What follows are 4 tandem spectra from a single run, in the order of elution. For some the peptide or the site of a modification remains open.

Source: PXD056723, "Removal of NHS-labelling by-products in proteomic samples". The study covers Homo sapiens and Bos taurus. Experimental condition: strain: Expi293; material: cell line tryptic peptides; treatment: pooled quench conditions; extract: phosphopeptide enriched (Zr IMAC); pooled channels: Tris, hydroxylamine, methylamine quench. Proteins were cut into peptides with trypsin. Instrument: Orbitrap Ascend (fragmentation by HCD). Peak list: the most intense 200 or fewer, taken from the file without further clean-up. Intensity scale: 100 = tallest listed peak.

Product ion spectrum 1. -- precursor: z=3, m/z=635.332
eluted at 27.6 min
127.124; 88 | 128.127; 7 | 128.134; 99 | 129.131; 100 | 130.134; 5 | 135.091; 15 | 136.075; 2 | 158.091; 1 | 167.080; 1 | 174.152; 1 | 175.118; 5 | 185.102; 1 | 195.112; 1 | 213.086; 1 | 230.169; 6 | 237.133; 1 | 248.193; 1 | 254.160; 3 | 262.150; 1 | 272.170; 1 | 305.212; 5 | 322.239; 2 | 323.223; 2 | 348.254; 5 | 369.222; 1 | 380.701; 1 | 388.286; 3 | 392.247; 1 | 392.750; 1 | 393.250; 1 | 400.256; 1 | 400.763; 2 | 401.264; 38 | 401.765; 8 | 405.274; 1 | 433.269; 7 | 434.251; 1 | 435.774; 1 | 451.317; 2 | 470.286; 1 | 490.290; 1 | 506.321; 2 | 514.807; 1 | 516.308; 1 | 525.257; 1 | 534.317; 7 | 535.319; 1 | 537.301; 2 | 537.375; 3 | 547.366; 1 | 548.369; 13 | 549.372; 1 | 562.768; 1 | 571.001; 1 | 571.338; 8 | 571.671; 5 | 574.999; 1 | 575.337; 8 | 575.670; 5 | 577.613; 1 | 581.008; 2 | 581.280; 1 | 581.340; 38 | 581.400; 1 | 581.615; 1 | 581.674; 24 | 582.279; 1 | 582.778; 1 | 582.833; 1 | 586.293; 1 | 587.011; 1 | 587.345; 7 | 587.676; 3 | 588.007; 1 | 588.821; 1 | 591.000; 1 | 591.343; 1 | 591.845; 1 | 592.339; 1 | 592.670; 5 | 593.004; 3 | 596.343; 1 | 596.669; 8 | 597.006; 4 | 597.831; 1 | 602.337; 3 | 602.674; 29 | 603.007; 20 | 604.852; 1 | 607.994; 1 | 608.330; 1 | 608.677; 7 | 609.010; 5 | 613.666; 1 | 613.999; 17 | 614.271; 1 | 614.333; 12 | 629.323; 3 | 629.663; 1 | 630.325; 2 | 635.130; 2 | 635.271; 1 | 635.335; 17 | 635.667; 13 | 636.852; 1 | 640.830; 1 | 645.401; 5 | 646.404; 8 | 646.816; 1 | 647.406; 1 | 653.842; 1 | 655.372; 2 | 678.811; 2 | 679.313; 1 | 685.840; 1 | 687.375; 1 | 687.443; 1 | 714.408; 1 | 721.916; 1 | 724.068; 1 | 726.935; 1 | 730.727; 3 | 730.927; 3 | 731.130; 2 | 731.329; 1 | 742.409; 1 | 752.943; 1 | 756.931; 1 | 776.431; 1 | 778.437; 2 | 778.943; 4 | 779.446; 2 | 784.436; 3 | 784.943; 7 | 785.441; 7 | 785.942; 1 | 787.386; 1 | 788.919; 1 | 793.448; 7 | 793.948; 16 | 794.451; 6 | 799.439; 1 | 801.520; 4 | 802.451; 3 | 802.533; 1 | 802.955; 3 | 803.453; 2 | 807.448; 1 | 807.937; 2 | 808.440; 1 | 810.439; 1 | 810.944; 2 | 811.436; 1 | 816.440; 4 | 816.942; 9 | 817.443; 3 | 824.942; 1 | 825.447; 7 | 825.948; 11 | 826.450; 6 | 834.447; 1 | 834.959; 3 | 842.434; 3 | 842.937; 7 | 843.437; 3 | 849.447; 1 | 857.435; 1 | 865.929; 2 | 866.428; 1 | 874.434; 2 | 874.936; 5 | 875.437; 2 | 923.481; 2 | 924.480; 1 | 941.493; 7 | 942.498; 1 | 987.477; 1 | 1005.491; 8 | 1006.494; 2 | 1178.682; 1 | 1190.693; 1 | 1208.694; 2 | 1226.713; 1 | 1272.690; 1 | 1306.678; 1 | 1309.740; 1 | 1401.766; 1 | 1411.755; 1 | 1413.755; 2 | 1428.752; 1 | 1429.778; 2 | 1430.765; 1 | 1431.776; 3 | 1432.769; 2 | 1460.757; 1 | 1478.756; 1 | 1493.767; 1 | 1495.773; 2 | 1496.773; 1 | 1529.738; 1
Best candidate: (+304.21)-QTPM(+15.99)ASS(+79.97)PRPK(+304.21) 0.90 or (+304.21)-QTPM(+15.99)AS(+79.97)SPRPK(+304.21) 0.05
The fragments leave the site open.
Share of listed intensity explained: 55%
Identified fragments for the first candidate:
129.131,reporter ion
128.134,reporter ion
127.124,reporter ion
401.264,y4++
602.674,parent-H3PO4+++
603.007,parent-H3PO4+++ isotope
613.999,parent-CH4SO+++
635.335,parent+++
548.369,y2+
635.667,parent+++ isotope
614.333,parent-CH4SO+++ isotope
401.765,y4++ isotope
1005.491,b7-H3PO4+
785.441,b5-CH4SO+
128.127,reporter ion
433.269,b1+
534.317,b2+
305.212,cleaved tag
130.134,reporter ion
801.520,y4+
629.323,parent-H2O+++
1006.494,b7-H3PO4+ isotope
678.811,b9++
506.321,a2+
451.317,y1+
653.842,y9-CH4SO++
629.663,parent-H2O+++ isotope
535.319,b2+ isotope
687.375,y10-H3PO4++
685.840,y9++
549.372,y2+ isotope
516.308,b2-H2O+
679.313,b9++ isotope
392.750,y4-NH3++
849.447,b5+
687.443,y3-NH3+
714.408,b4-CH4SO+
435.774,y5-H3PO4++
1272.690,y9-H3PO4+
514.807,y7-H3PO4++
1306.678,y9-CH4SO+
405.274,a1+

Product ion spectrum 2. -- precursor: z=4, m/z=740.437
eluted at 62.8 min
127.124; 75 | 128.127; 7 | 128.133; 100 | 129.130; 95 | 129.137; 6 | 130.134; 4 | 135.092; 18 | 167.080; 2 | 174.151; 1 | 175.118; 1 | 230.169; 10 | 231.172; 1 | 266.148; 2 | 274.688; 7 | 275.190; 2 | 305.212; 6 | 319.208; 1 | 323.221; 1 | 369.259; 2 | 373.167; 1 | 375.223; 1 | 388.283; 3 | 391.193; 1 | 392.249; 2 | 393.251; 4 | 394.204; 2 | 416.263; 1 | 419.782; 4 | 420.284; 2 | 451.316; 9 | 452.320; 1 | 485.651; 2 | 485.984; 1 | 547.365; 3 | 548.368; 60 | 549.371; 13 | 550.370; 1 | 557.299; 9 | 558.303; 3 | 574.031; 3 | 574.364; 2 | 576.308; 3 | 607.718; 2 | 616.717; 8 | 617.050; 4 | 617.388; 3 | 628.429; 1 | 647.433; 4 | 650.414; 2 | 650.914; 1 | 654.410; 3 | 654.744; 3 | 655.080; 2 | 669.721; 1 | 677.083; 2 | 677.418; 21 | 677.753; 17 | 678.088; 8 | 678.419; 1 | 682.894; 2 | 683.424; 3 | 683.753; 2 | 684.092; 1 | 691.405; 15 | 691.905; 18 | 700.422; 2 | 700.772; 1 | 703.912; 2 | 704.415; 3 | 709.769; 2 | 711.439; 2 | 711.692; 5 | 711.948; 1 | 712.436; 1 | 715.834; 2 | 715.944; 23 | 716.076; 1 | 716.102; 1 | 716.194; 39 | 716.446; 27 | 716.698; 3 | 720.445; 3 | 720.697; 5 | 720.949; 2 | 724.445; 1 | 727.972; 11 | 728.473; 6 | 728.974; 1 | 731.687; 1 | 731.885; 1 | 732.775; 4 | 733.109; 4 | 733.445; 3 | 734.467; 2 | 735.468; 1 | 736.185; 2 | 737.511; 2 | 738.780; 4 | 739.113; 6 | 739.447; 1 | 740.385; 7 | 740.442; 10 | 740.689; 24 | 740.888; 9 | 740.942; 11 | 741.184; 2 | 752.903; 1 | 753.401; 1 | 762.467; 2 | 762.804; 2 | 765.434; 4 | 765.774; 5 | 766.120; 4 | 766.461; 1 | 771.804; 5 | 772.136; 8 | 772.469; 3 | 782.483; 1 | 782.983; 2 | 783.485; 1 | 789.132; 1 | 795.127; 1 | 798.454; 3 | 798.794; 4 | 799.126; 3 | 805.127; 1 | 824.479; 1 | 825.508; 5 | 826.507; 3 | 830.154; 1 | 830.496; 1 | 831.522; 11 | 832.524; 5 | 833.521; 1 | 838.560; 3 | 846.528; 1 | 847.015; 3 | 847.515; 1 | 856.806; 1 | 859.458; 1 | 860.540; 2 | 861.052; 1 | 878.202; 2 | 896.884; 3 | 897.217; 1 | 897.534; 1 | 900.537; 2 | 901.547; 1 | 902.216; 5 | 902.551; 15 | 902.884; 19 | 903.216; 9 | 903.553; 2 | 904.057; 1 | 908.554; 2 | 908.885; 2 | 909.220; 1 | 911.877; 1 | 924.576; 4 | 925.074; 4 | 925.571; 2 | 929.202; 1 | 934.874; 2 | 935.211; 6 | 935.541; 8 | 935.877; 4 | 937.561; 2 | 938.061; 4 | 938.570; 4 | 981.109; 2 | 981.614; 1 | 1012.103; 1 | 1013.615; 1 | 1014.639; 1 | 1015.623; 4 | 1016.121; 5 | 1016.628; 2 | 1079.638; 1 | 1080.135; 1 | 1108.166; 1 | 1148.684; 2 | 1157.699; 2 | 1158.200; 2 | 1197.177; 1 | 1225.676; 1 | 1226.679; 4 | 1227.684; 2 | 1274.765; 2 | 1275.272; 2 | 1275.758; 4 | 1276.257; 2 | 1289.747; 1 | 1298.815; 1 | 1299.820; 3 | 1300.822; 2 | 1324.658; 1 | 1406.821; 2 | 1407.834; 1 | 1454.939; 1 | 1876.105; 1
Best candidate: (+304.21)-K(+304.21)TPSK(+304.21)PPAQLS(+79.97)PSVPK(+304.21) 0.99
Share of listed intensity explained: 60% | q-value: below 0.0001
Identified fragments:
128.133,reporter ion
129.130,reporter ion
127.124,reporter ion
548.368,y2+
716.194,parent-H3PO4++++ isotope
716.446,parent-H3PO4++++ 2nd isotope
740.689,parent++++ isotope
715.944,parent-H3PO4++++
549.371,y2+ isotope
727.972,b5++
831.522,y5+
740.942,parent++++ 2nd isotope
740.442,parent++++
451.316,y1+
616.717,b9+++
274.688,y2++
128.127,reporter ion
129.137,reporter ion
305.212,cleaved tag
728.473,b5++ isotope
832.524,y5+ isotope
1016.121,b11-H3PO4++ isotope
419.782,b2++
130.134,reporter ion
1015.623,b11-H3PO4++
617.050,b9+++ isotope
924.576,b9++
925.074,b9++ isotope
647.433,y3+
617.388,internal PSK(+304.21)
654.744,b10+++ isotope
838.560,b2+
716.698,parent-H3PO4++++ 3rd isotope
704.415,y11-H3PO4++ isotope
574.031,b8+++
654.410,b10+++
574.364,b8+++ isotope
737.511,b1+
925.571,b9++ 2nd isotope
485.651,b5+++
736.185,parent-NH3++++
394.204,internal PPAQ
369.259,b1++
275.190,y2++ isotope
655.080,b10+++ 2nd isotope
266.148,internal PPA
1406.821,y11-H3PO4+
734.467,y4+
860.540,b8++
703.912,y11-H3PO4++
1016.628,b11-H3PO4++ 2nd isotope
900.537,y6-H3PO4+
981.109,b10++
420.284,b2++ isotope
550.370,y2+ 2nd isotope
981.614,b10++ isotope
1454.939,b5+
1013.615,y7-H3PO4+
753.401,y11++ isotope
752.903,y11++
1197.177,b14-H2O++
728.974,b5++ 2nd isotope
1407.834,y11-H3PO4+ isotope
485.984,b5+++ isotope
452.320,y1+ isotope
416.263,y5++
901.547,y6-H3PO4+ isotope
1012.103,y14-H3PO4++
833.521,y5+ 2nd isotope
735.468,y4+ isotope

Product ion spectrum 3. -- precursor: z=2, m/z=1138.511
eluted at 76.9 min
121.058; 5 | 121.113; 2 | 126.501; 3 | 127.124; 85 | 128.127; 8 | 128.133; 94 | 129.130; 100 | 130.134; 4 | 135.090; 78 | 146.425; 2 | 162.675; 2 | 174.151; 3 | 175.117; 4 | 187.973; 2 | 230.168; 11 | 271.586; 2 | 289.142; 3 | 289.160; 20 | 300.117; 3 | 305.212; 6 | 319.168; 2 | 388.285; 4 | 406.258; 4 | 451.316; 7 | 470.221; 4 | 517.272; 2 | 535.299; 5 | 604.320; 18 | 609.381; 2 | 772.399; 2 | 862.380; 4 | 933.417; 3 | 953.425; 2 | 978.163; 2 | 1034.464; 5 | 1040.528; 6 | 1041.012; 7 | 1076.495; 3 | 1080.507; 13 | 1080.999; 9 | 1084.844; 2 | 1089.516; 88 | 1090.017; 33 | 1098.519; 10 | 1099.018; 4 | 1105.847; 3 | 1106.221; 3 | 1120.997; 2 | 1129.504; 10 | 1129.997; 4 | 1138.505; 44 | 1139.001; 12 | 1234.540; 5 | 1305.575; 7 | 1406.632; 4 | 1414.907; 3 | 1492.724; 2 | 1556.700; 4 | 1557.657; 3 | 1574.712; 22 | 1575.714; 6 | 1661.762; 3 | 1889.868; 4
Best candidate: (+304.21)-TES(+79.97)PATAAETASEELDNR 0.99
Share of listed intensity explained: 75% | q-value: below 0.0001
Identified fragments:
129.130,reporter ion
128.133,reporter ion
1089.516,parent-H3PO4++
127.124,reporter ion
1138.505,parent++
1090.017,parent-H3PO4++ isotope
1574.712,y15+
289.160,y2+
604.320,b3-H3PO4+
1139.001,parent++ isotope
1129.504,parent-H2O++
128.127,reporter ion
1305.575,y12+
305.212,cleaved tag
1575.714,y15+ isotope
535.299,b2+
1234.540,y11+
1034.464,y9+
1406.632,y13+
1556.700,y15-H2O+
175.117,y1+
862.380,y7+
1889.868,b16-H3PO4+
406.258,b1+
1129.997,parent-H2O++ isotope
130.134,reporter ion
1661.762,b14-H3PO4+
933.417,y8+
953.425,b6-H2O+
517.272,y4+

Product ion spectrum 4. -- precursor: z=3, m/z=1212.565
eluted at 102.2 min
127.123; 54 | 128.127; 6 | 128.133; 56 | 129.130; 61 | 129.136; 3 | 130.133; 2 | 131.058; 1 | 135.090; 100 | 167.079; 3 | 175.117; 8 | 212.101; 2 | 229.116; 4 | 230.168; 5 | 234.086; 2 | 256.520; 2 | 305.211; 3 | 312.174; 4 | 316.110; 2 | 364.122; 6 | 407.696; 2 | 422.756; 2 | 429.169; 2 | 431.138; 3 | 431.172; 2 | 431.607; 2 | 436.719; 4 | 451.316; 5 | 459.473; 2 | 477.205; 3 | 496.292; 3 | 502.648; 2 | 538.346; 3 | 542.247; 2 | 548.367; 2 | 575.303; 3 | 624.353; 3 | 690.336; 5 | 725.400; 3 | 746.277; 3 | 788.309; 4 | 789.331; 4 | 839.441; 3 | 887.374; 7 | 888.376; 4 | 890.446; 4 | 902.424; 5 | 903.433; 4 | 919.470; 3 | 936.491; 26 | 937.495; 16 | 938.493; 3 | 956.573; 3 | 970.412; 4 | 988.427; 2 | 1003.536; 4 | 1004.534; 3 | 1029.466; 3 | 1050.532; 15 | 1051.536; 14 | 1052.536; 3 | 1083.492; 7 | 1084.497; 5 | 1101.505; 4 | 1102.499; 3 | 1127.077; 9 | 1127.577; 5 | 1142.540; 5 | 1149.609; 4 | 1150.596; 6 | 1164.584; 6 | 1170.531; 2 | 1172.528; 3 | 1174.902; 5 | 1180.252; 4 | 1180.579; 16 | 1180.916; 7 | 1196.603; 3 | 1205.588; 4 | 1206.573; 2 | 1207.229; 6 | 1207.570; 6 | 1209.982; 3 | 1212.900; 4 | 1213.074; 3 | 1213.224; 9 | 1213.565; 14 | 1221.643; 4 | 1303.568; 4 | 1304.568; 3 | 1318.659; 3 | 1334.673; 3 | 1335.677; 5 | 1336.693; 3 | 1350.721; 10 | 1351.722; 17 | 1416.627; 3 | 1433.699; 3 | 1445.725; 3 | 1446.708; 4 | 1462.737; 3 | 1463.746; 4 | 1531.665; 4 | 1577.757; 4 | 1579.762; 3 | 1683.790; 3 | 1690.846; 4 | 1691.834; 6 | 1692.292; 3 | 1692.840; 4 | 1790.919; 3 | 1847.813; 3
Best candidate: (+304.21)-S(+79.97)NSDVTISDIDAEDVLDQNAVNPNTGAALHR 0.70 or (+304.21)-SNS(+79.97)DVTISDIDAEDVLDQNAVNPNTGAALHR 0.25
The fragments leave the site open.
Identified fragments for the first candidate:
129.130,reporter ion
128.133,reporter ion
127.123,reporter ion
936.491,y9+
937.495,y9+ isotope
1050.532,y10+
1051.536,y10+ isotope
175.117,y1+
887.374,b5+
1083.492,b7-H2O+
128.127,reporter ion
690.336,b4-H3PO4+
1084.497,b7-H2O+ isotope
970.412,b6-H2O+
1205.588,b9-H3PO4+
312.174,y2+
1463.746,y14+ isotope
888.376,b5+ isotope
1101.505,b7+
1577.757,y15+
890.446,b6-H3PO4+
788.309,b4+
1003.536,b7-H3PO4+
1149.609,y11+
229.116,internal DI
1303.568,b9+
1531.665,b11+
1690.846,y16+
1318.659,b10-H3PO4+
1304.568,b9+ isotope
129.136,reporter ion
496.292,y4+
1334.673,y13+
305.211,cleaved tag
1102.499,b7+ isotope
431.138,internal DAED
1004.534,b7-H3PO4+ isotope
725.400,y7+
1462.737,y14+
624.353,y6+
575.303,y11++
1445.725,y14-NH3+
938.493,y9+ 2nd isotope
1052.536,y10+ 2nd isotope
1416.627,b10+
1433.699,b11-H3PO4+
839.441,y8+
919.470,y9-NH3+
1206.573,parent-H2O+++
1170.531,b8-H2O+
316.110,internal DAE
988.427,b6+
429.169,internal DQNA
212.101,internal NP
431.172,internal SDID
130.133,reporter ion